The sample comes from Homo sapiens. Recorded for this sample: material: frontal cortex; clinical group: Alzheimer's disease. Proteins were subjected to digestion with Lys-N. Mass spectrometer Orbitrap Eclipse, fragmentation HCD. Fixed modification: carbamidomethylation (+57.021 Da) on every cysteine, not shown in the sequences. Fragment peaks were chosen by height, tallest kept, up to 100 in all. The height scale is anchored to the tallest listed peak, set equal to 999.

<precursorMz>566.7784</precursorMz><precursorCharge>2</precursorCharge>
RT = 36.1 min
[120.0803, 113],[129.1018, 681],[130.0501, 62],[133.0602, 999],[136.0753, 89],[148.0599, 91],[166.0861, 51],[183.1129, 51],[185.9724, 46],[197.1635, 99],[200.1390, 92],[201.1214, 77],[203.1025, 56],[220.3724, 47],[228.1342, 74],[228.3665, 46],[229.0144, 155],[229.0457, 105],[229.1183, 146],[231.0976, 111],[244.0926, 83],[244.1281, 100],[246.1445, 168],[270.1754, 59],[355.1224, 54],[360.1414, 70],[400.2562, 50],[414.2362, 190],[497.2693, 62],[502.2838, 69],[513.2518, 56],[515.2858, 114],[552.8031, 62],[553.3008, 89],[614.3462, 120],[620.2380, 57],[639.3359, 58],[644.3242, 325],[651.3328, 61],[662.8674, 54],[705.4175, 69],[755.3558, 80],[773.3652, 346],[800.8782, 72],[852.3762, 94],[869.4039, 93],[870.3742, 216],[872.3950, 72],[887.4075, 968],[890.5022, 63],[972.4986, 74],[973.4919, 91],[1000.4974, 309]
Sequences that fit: {"KN(deam)GITEENLN": "very strong"}
Formula: C46H77N13O20
Calculated monoisotopic mass: 1131.5408 Da
Precursor error: +1.3 ppm
Explained intensity: 61%
Bond coverage: 7 of 9
Source protein: Syntaxin-binding protein 1 (STXBP1, P61764)
Residues: 415-424
Neutral mass: 1131.542 Da
Fragment matches: y1 = 133.0602, int(TE-CO) = 203.1025, y2-H2O = 228.1342, y2-NH3 = 229.1183, int(TE) = 231.0976, int(EN) = 244.0926, b2 = 244.1281, y2 = 246.1445, int(TEE) = 360.1414, b4 = 414.2362, b5-H2O = 497.2693, b5 = 515.2858, b6 = 644.3242, b7-H2O = 755.3558, b7 = 773.3652, b8-H2O = 869.4039, b8-NH3 = 870.3742, y8-NH3 = 872.3950, b8 = 887.4075, a9 = 972.4986, b9 = 1000.4974